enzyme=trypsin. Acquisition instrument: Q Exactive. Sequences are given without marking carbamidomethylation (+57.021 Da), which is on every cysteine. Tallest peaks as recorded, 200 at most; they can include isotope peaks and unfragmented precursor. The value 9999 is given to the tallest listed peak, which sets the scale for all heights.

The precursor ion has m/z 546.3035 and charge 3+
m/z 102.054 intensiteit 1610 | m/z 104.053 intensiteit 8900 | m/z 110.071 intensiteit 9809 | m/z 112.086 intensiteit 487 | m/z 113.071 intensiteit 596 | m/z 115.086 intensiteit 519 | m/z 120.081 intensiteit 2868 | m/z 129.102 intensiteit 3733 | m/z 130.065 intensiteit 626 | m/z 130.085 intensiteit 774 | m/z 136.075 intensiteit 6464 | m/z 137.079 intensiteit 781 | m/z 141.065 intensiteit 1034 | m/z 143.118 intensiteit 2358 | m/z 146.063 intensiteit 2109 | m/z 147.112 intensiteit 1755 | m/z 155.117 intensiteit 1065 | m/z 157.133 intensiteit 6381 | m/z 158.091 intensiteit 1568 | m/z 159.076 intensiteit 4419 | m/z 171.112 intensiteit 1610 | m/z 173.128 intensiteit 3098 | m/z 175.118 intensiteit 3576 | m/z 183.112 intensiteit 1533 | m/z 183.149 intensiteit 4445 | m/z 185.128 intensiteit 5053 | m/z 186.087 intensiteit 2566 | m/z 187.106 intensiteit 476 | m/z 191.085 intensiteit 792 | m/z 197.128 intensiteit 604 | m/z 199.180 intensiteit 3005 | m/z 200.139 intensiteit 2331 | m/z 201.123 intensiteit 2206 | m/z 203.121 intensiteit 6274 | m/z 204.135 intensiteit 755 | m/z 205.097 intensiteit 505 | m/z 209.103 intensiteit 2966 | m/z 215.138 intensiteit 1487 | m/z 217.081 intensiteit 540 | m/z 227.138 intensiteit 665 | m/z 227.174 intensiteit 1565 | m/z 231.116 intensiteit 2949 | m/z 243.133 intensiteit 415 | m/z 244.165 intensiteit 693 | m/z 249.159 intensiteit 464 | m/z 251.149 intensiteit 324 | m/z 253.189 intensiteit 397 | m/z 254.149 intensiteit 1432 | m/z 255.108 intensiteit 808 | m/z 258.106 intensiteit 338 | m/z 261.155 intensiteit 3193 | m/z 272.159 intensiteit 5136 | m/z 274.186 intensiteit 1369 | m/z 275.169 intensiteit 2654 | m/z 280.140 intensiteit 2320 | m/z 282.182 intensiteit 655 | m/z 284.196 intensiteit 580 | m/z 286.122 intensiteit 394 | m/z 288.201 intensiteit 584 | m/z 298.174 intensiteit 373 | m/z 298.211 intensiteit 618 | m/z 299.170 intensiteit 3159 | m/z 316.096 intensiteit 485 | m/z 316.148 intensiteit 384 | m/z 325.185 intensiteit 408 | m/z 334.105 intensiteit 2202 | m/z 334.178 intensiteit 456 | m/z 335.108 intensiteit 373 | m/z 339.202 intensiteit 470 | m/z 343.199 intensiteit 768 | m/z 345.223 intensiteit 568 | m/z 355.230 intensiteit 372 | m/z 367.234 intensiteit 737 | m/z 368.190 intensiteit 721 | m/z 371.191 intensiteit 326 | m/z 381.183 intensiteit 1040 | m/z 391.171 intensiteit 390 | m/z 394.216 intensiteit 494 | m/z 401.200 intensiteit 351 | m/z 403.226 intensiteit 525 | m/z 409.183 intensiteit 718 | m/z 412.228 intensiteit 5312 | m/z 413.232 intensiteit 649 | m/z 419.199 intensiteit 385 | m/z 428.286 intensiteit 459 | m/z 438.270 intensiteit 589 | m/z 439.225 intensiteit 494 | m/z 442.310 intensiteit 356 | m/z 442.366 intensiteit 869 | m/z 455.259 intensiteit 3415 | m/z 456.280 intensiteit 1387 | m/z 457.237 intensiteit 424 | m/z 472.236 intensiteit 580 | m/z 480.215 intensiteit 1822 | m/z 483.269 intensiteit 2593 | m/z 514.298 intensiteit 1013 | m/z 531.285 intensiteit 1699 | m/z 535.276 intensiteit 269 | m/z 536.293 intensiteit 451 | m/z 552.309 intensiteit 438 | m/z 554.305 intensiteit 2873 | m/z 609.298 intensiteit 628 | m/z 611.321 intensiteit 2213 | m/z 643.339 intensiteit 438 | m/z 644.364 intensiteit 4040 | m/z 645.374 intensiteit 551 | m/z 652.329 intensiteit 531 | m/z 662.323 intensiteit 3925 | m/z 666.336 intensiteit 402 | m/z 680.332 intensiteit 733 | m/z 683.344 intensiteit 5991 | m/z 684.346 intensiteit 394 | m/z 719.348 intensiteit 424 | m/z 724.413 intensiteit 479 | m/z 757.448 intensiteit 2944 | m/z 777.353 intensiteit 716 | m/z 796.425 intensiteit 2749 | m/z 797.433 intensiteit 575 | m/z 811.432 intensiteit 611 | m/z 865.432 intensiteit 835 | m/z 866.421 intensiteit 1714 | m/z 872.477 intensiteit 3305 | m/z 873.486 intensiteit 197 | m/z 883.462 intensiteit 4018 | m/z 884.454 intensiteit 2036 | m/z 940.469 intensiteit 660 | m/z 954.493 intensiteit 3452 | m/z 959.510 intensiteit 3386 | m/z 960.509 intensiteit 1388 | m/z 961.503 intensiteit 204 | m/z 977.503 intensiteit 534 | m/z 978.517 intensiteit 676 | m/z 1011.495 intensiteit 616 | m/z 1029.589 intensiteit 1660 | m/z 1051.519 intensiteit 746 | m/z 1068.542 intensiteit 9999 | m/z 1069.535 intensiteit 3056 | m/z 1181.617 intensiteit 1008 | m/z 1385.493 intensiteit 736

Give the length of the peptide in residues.
Its length is 17 residues.

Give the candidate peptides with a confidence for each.
1. TGILAINASIEAAHAGK, probability 99%

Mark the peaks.
1068.54 -> y11; 110.07 -> immonium H; 683.34 -> y7; 412.23 -> y4; 272.16 -> b3; 159.08 -> b2; 883.46 -> y9; 129.10 -> y1-H2O; 954.49 -> y10; 299.17 -> int AIN; 554.31 -> y6; 796.43 -> y8; 275.17 -> y3; 483.27 -> y5; 280.14 -> int AAH; 147.11 -> y1; 866.42 -> y9-NH3; 102.05 -> immonium E; 254.15 -> b3-H2O; 456.28 -> b5; 141.07 -> b2-H2O; 1181.62 -> y12; 865.43 -> y9-H2O; 130.09 -> y1-NH3; 204.14 -> y2; 1051.52 -> y11-NH3; 367.23 -> b4-H2O; 409.18 -> int EAAH; 244.17 -> a3; 413.23 -> y4 isotope; 298.21 -> int ILA; 438.27 -> b5-H2O; 284.20 -> int GIL; 797.43 -> y8 isotope; 394.22 -> y4-H2O; 187.11 -> y2-NH3; 428.29 -> a5; 684.35 -> y7 isotope; 355.23 -> int GILA; 401.20 -> int ASIE
Apparently also in the isolation window: MSDILQEVR (2+), giving 175.12 -> y1; 274.19 -> y2; 334.11 -> b3; 403.23 -> y3; 531.29 -> y4; 757.45 -> y6; 872.48 -> y7; 959.51 -> y8